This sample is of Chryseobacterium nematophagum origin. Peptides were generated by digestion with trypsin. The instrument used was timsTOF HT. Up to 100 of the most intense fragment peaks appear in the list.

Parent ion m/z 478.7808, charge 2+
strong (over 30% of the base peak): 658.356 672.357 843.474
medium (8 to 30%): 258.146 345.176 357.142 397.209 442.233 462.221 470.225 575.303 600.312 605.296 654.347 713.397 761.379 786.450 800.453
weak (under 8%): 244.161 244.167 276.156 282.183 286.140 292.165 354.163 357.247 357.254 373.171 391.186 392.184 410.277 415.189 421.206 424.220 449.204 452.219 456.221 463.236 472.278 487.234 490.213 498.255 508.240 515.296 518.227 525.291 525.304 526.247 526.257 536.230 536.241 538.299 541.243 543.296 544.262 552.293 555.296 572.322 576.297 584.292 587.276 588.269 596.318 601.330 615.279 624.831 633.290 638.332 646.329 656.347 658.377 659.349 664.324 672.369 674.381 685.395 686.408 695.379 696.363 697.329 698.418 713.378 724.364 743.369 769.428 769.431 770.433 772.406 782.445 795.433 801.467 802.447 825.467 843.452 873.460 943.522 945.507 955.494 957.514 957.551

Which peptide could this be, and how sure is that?
LGKWDLPK
Assignment confidence: 0.99

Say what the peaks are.
- 843.474: y7
- 658.356: y5
- 600.312: b5
- 786.450: y6
- 713.397: b6
- 397.209: b7-NH3²⁺
- 244.167: y2
- 696.363: b6-NH3
- 572.322: a5
- 472.278: y4
- 282.183: b3-NH3
- 825.467: y7-H2O
- 695.379: b6-H2O
- 543.296: internal KWDL
- 769.428: y6-NH3
- 357.247: y3